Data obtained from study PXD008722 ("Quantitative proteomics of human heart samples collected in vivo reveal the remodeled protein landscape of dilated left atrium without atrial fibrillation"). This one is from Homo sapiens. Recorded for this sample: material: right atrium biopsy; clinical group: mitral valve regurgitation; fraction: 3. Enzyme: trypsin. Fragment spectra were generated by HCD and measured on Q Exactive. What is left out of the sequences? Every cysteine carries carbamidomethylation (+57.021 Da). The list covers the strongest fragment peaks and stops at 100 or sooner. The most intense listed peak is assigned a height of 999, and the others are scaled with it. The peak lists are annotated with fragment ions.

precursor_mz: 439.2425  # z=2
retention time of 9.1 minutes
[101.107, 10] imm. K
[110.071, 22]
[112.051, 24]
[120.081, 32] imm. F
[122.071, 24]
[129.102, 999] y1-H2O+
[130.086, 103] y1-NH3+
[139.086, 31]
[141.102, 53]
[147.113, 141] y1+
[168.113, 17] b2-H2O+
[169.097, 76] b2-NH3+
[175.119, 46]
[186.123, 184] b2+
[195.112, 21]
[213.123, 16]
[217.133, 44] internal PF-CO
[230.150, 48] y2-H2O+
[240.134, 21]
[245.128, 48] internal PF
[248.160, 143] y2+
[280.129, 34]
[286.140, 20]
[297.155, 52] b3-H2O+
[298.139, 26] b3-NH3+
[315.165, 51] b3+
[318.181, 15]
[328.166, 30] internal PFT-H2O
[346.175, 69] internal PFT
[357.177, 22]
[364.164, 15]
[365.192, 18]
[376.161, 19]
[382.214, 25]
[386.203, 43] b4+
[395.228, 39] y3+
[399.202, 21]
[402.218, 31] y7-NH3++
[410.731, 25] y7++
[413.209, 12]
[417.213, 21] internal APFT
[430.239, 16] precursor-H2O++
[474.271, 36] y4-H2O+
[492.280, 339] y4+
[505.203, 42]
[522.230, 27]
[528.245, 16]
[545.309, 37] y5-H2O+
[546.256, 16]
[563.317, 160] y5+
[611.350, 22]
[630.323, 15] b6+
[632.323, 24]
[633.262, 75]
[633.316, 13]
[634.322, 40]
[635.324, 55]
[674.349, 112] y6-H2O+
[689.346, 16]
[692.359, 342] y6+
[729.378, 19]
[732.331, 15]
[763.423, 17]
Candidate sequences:
- GKEAPFTK (99%)
PTMs: none | Molecular formula: C40H64N10O12 | Calculated mass: 876.4705 Da | Share of listed intensity explained: 79% | Organism: Homo sapiens | Observed mass: 876.470 Da | Stretches of unproven order: none